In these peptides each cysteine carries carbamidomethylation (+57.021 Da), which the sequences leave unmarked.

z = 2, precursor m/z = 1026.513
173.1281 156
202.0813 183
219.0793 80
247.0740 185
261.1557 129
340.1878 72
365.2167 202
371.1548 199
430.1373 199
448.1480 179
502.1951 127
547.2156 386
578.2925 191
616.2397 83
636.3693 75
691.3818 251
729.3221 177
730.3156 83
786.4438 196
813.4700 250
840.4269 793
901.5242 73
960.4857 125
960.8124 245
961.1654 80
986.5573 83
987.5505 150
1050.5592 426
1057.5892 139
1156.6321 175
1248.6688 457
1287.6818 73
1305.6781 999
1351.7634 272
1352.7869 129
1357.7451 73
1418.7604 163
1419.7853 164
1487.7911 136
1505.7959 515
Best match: DMSNVSLGPTPIPELTHIM - 0.90
Mods: none
Monoisotopic mass: 2051.0067 Da
Protein match: Mitochondrial-processing peptidase subunit alpha (PMPCA, Q10713)
Location: 303-321
Marked peaks:
  1305.6781 y12
  840.4269 y7
  1505.7959 y14
  1248.6688 y11
  1050.5592 y9
  547.2156 b5
  430.1373 b4-H2O
  578.2925 int. PELTH
  247.0740 b2
  202.0813 int. SN
  448.1480 b4
  729.3221 b7-H2O
  1418.7604 y13
  1487.7911 y14-H2O
  960.4857 y18-NH3²⁺
  616.2397 b6-H2O
  219.0793 a2
  1287.6818 y12-H2O
  340.1878 int. IPE

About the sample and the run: The sample under study is from Homo sapiens. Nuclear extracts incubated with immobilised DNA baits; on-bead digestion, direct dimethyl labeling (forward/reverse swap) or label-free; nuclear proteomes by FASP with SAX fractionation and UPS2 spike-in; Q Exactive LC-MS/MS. Conditions of this sample: strain: K562; treatment: none (nuclear proteome); extract: nuclear extract, FASP digest; method: label-free, SAX fractionation; fraction: SAX pH 3. Fragmentation technique: HCD.